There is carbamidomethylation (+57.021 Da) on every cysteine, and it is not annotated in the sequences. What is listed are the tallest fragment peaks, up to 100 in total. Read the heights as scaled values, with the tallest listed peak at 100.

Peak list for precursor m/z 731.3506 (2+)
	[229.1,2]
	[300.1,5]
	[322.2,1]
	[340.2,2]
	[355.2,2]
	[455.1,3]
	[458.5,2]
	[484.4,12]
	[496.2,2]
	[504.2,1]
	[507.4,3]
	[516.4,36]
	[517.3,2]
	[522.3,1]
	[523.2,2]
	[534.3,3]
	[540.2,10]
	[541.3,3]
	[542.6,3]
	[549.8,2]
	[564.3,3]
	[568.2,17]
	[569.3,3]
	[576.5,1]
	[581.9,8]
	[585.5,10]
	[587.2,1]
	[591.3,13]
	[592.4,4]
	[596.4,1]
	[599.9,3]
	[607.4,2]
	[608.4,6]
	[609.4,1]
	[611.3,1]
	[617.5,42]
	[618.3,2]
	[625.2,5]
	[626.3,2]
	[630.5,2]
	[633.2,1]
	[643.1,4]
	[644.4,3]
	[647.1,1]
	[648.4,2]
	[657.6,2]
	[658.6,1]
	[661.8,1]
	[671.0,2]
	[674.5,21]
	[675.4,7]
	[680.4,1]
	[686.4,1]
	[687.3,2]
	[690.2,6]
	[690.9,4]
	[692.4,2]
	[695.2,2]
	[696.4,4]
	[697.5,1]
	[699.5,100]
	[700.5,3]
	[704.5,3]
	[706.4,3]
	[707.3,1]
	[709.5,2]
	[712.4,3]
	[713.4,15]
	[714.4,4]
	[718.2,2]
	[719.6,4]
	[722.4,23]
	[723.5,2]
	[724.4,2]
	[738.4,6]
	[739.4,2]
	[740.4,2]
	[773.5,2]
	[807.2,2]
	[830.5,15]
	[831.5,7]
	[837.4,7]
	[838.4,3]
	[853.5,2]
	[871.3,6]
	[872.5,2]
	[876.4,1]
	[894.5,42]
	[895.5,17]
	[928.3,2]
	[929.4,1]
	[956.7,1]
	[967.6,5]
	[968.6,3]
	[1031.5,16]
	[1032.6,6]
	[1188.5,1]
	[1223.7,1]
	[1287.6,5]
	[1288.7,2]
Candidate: IDAMHGVM(+15.99)GPYVR
Estimated confidence: 99%
Formula: C63H100N18O18S2
Precursor error: -2.6 ppm
Share of listed intensity explained: 48%
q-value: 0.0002
Protein's organism: Homo sapiens
Neutral mass: 1460.687 Da
Order not shown by the fragments: I1-D2, P10-V12
Fragment matches: 894.5 y8 | 617.5 y11 2+ | 516.4 y9 2+ | 722.4 precursor-H2O 2+ | 895.5 y8 isotope | 568.2 b5 | 1031.5 y9 | 591.3 y5 | 540.2 a5 | 581.9 y10 2+ | 837.4 y7 | 738.4 y6 | 1032.6 y9 isotope | 871.3 b8 | 625.2 b6 | 1287.6 b12 | 300.1 b3 | 696.4 a7 | 592.4 y5 isotope | 706.4 b7-H2O | 569.3 b5 isotope | 534.3 y4 | 838.4 y7 isotope | 724.4 b7 | 1288.7 b12 isotope | 872.5 b8 isotope | 626.3 b6 isotope | 739.4 y6 isotope | 707.3 b7-H2O isotope

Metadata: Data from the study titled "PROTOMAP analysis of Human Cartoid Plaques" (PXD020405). Sample species: Homo sapiens. Proteins were cut into peptides with trypsin. Ion dissociation was performed by CID. The fragment scans are low resolution (about ±0.5 m/z).